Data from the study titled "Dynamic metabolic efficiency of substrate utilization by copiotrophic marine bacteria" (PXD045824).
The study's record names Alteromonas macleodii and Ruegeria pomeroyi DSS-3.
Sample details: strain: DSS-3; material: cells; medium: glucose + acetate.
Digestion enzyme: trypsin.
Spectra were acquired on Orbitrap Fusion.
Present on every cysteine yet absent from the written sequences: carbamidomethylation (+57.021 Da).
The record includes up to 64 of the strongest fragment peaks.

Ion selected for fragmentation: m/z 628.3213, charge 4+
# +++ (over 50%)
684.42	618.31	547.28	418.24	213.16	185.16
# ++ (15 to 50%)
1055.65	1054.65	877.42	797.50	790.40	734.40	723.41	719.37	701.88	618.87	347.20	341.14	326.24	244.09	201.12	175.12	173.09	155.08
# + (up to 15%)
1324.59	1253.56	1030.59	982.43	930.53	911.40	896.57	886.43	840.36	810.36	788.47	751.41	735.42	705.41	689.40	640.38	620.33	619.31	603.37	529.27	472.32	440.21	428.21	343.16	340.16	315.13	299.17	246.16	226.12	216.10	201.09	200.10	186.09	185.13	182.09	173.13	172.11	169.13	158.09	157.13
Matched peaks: 155.08 -> int. TA-H2O | 157.13 -> int. LA-CO | 158.09 -> y1-NH3 | 173.09 -> int. TA | 173.13 -> int. VT-CO | 175.12 -> y1 | 185.13 -> int. LA | 185.16 -> a2 | 186.09 -> int. AN | 201.09 -> int. AE | 201.12 -> int. VT | 213.16 -> b2 | 216.10 -> int. NE-CO | 244.09 -> int. NE | 246.16 -> y2 | 299.17 -> int. LAN | 315.13 -> int. ANE | 326.24 -> b3 | 343.16 -> int. NEV | 347.20 -> y3 | 418.24 -> y4 | 428.21 -> int. LANE | 529.27 -> y5-H2O | 547.28 -> y5 | 618.31 -> y6 | 719.37 -> y7 | 790.40 -> y8 | 877.42 -> y18-H2O(2+) | 886.43 -> y18(2+)
Proposed peptides:
1. VILANEVTALCHGAEAAATAEATAR (confident, 99%)
Mods: only the fixed ones; Chemical formula: C105H176N32O37S; Theoretical neutral mass: 2509.2595 Da; Precursor error: -1.3 ppm; Share of listed intensity explained: 63%; Protein match: Tyrosine--tRNA ligase (tyrS, Q5LQK5); Residues: 302-326; Protein's organism: Ruegeria pomeroyi; Measured neutral mass: 2509.256 Da; Order not fixed by the main ion series: V1-I2, A4-V7, T8-A17